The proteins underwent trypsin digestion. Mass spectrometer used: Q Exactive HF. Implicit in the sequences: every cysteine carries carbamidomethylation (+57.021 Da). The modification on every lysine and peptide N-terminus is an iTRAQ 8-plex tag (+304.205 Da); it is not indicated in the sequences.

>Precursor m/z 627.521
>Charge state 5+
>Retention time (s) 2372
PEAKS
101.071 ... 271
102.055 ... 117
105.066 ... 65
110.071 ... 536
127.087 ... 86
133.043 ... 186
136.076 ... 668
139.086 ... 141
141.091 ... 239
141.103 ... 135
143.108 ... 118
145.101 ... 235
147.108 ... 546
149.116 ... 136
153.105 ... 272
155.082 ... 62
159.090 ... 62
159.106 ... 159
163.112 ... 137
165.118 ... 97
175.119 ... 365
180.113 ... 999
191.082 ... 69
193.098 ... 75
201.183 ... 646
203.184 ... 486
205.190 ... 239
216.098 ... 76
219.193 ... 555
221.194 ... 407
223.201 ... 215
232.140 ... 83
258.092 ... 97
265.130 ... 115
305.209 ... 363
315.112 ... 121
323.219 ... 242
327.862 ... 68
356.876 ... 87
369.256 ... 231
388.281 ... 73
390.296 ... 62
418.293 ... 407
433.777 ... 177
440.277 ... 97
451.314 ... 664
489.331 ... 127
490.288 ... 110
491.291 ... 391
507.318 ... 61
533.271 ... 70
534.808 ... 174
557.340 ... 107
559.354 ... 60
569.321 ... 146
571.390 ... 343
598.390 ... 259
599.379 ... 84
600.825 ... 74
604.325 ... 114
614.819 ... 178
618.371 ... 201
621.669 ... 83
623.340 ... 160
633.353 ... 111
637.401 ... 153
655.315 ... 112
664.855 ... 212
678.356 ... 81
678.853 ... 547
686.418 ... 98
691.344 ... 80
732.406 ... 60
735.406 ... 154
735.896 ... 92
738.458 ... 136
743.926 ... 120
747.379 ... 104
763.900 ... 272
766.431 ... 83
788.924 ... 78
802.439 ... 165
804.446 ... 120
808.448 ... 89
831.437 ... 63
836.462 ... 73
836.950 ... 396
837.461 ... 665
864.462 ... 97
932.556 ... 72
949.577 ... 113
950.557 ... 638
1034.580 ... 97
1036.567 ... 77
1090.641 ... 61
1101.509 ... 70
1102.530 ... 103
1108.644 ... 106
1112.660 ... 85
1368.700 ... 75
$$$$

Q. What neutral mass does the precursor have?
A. The value is 3132.569 Da, the product of (m/z − 1.00728) and 5.

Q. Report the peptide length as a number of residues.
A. Residues: 19.

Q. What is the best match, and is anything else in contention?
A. KEDSCQLGYSQGPCLGM[Oxidation]FK, 0.99

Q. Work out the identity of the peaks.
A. imm. Q at 101.071, imm. E at 102.055, imm. C(cam) at 133.043, imm. Y at 136.076, cleaved tag at 305.209, int GPC at 315.112, b1(2+) at 369.256, b2(2+) at 433.777, y1 at 451.314, b3(2+) at 491.291, b4(2+) at 534.808, y2 at 598.390, b5(2+) at 614.819, b6(2+) at 678.853, b7(2+) at 735.406, b8(2+) at 763.900, y4 at 802.439, b14-NH3(2+) at 1101.509

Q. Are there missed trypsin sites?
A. The sequence shows 1: after K1.

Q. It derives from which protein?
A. Inter-alpha-trypsin inhibitor (P62756), residues 1 to 19 (not unique: other genes encoding it, 1).